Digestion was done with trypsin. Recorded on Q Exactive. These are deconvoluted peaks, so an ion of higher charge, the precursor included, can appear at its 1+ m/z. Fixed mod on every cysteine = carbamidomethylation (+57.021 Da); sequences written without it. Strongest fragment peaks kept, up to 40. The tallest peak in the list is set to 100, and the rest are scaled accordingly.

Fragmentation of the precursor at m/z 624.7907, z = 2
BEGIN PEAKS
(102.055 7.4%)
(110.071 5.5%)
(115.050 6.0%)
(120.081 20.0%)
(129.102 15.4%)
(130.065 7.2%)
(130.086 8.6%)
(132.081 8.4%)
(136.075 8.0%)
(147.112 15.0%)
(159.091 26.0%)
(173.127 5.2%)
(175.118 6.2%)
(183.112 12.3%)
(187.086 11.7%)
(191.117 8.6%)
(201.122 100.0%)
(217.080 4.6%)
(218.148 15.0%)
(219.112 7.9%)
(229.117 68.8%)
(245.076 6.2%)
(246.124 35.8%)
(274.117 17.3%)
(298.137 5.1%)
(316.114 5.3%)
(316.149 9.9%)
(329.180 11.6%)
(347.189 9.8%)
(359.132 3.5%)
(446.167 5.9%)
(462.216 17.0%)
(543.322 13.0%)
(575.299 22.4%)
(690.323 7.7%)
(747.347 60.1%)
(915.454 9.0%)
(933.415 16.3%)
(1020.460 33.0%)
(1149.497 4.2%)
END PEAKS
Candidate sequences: {"VESWGDIDEAK": "very high"}
Chemical formula: C54H81N13O21
Monoisotopic mass: 1247.5670 Da
Explained intensity: 80%
Bonds covered: 10 of 10
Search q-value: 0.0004
Fragment assignments:
147.112  y1
218.148  y2
347.189  y3
462.216  y4
575.299  y5
690.323  y6
747.347  y7
933.415  y8
1020.460  y9
1149.497  y10
229.117  b2
316.149  b3
129.102  y1-H2O
130.086  y1-NH3
329.180  y3-H2O
298.137  b3-H2O
201.122  a2
217.080  int(ES)
245.076  int(DE)
246.124  int(SW-CO)
274.117  int(SW)
316.114  int(DEA)
359.132  int(WGD)
446.167  int(SWGD)
102.055  immonium E
159.091  immonium W